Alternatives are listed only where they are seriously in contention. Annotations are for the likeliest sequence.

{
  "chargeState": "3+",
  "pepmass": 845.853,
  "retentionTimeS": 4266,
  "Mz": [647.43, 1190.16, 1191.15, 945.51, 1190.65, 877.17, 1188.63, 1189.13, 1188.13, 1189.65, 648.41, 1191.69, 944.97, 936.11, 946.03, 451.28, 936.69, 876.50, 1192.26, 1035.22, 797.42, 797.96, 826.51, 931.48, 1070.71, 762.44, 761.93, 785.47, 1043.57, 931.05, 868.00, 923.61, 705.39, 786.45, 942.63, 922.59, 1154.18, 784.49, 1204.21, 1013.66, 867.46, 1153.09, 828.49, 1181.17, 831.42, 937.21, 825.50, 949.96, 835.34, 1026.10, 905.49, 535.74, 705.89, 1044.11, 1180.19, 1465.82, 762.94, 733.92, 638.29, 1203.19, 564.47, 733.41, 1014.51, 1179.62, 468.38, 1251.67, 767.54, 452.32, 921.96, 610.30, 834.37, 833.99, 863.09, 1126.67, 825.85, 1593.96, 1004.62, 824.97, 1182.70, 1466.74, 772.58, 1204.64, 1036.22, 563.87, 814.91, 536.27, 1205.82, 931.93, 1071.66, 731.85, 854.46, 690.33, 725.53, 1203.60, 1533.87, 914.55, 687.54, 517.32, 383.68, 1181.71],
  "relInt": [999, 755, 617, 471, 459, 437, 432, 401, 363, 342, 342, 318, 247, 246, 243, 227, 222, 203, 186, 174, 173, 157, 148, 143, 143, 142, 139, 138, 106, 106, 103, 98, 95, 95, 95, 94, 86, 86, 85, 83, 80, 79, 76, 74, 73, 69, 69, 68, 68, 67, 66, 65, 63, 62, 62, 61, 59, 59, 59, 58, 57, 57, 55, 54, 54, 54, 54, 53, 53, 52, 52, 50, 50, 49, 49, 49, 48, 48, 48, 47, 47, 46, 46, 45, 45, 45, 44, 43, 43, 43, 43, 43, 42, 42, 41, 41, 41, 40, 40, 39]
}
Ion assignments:
| m/z | ion |
|---|---|
| 451.28 | y1 |
| 452.32 | y1 13C |
| 468.38 | b1 |
| 563.87 | y8^2 |
| 610.30 | a3 |
| 638.29 | b3 |
| 647.43 | y3 |
| 648.41 | y3 13C |
| 705.39 | b7^2 |
| 733.41 | y11^2 |
| 762.44 | b8^2 |
| 784.49 | y4 |
| 797.42 | b9^2 |
| 867.46 | y5-H2O or b11-H2O^2 |
| 876.50 | b11^2 |
| 936.11 | b12-H2O^2 |
| 942.63 | y6 |
| 945.51 | b12^2 |
| 1013.66 | y7 |
| 1014.51 | y7 13C |
| 1043.57 | b14^2 |
| 1070.71 | b4 |
| 1071.66 | b4 13C |
| 1126.67 | y8 |
| 1465.82 | y11 |
| 1466.74 | y11 13C |
| 1593.96 | b9 |
Top hit: (tmtpro)-YGIK(tmtpro)PLELAGTHPVK(tmtpro)
Confidence: firm
Modified residues: a TMTpro tag on the N-terminus, a TMTpro tag on K4 and a TMTpro tag on K15
Chemical formula: C100[13C]21H198N22[15N]6O29
Monoisotopic mass: 2534.5406 Da
Organism: Streptomyces formicae
Neutral mass: 2534.537 Da

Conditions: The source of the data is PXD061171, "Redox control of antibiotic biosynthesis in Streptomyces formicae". Biological source: Streptomyces formicae. Conditions of this sample: material: whole-cell biomass; medium: SFM agar; time: 5 days growth. Digestion enzyme: trypsin. Fragmentation by CID; spectra measured on Orbitrap Eclipse. MS2 resolution: low (0.5 m/z tolerance).